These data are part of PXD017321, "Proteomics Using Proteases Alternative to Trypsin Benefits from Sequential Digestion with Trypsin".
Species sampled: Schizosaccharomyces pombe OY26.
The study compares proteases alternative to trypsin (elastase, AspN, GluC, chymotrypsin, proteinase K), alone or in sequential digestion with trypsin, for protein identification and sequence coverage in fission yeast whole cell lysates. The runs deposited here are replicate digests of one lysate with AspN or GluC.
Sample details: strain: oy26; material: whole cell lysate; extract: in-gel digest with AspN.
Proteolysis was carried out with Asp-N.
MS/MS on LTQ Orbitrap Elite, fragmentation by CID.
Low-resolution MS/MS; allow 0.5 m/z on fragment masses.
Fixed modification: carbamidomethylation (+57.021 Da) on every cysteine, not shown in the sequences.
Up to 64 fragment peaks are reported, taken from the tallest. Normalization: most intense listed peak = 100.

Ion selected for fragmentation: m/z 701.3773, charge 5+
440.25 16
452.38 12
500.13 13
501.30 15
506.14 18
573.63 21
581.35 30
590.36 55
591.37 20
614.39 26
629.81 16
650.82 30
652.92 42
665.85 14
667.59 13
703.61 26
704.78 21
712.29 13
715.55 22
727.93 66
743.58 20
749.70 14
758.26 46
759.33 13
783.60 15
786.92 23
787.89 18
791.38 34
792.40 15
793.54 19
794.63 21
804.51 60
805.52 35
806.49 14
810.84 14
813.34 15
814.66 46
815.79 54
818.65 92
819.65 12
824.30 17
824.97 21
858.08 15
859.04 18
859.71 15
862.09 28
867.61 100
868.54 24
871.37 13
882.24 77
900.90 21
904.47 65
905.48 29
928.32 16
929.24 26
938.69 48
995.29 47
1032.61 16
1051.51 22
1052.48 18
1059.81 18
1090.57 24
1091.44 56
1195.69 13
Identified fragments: 452.38 y8^2, 573.63 y10^2, 581.35 y15^3, 590.36 y5, 591.37 y5 iso1, 703.61 y6, 758.26 y13^2, 791.38 b6, 792.40 b6 iso1, 804.51 y7, 805.52 y7 iso1, 814.66 y14^2, 867.61 b22^3 or y23^3, 871.37 y15^2, 882.24 b15^2, 904.47 b7, 905.48 b7 iso1, 938.69 b16^2, 995.29 b17^2, 1032.61 y9, 1051.51 b8, 1052.48 b8 iso1, 1195.69 b10
Proposed sequence: DEERTCIFSGKPNIDILKQIIEVTLSREKA
Conf.: 0.99
PTMs: only the fixed ones; Molecular formula: C152H256N42O50S; Theoretical neutral mass: 3501.8501 Da; Error: -0.0 ppm; Backbone bonds with an ion: 13 of 29; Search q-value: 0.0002; Protein: Threonine synthase (thrc, Q42598); Position in protein: 485-514; Organism: Schizosaccharomyces pombe; Observed mass: 3501.850 Da; Order taken from the database: D1-C6, S9-G10, K11-D15, K18-I20, S26-A30